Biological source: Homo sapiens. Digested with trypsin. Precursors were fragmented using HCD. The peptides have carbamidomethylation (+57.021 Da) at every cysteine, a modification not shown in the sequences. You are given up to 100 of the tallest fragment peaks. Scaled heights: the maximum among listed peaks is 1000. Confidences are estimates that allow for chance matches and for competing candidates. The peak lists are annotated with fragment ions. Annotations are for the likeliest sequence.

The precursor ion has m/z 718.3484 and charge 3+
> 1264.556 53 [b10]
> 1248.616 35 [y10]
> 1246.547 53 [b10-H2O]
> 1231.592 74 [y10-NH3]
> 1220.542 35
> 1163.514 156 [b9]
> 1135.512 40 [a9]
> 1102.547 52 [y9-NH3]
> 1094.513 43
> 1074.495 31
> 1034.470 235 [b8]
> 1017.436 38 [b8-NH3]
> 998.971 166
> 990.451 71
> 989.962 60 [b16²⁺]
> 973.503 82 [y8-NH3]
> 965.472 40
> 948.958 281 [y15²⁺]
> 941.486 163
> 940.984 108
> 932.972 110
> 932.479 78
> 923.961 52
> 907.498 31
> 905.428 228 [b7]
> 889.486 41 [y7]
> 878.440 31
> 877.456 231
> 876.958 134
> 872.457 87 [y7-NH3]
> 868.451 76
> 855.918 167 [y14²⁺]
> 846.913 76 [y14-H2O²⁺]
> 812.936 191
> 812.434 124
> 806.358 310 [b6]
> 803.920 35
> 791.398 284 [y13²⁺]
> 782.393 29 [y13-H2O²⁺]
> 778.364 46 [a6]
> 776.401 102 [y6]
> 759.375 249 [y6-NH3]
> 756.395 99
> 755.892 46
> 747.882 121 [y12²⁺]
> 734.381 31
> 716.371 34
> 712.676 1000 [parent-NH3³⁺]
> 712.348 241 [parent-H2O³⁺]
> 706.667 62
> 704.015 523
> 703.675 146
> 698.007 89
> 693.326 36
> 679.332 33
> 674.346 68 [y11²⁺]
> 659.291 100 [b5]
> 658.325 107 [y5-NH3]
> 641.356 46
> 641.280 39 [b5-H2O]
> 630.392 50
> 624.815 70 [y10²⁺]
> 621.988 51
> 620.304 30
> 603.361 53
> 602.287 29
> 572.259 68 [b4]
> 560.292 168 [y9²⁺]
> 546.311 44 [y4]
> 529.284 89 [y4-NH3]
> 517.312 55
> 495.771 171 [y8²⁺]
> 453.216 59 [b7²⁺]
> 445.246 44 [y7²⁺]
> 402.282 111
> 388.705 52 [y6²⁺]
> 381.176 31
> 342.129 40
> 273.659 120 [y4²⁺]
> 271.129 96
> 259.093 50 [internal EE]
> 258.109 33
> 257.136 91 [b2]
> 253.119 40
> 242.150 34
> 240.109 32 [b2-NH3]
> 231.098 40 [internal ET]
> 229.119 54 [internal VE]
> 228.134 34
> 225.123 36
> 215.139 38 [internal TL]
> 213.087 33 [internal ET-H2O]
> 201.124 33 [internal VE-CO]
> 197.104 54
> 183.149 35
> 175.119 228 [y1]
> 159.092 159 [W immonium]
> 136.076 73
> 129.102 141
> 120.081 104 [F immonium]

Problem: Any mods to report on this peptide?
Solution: Affirmative: carbamylation on the N-terminus.

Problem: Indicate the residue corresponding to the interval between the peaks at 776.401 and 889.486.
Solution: The peaks are 113.085 apart, matching leucine or isoleucine (L/I) with residue mass 113.084.

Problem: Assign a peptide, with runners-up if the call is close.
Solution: [Carbamyl]-GRWESFVEETLTETNRR
Match probability: 99%
Alternative assignments: none found

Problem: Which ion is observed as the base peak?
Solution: That's parent-NH3³⁺ at m/z 712.676, in other words the whole peptide after loss of ammonia.

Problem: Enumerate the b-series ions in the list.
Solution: b2, b4, b5, b6, b7, b8, b9, b10 and b16.

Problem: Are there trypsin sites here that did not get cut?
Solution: The number of missed sites is 2: after R2 and R16.

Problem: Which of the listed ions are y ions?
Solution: y1, y4, y6, y7, y8, y9, y10, y11, y12, y13, y14 and y15.